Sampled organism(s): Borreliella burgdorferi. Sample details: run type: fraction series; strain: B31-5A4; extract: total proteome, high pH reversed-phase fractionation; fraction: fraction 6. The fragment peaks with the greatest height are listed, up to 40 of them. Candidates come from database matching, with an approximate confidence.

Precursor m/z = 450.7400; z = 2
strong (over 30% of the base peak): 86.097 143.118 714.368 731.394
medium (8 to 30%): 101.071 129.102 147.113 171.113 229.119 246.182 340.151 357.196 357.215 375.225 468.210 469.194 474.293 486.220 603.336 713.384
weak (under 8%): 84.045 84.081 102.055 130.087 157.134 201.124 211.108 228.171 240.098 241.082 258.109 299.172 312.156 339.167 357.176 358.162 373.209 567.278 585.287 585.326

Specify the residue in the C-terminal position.
L/I, that is, leucine or isoleucine.

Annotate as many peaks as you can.
y3 = 375.23 | y4 = 474.29 | b2 = 211.11 | b3 = 340.15 | y2-18 = 229.12 | y3-18 = 357.22 | a1 = 84.05 | a3 = 312.16 | Imm-K-17 = 84.08 | Imm-L/I = 86.10 | Imm-E = 102.06

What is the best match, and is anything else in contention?
#1 (-18.01)-EVESVKDL | 0.99

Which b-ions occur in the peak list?
b2 and b3.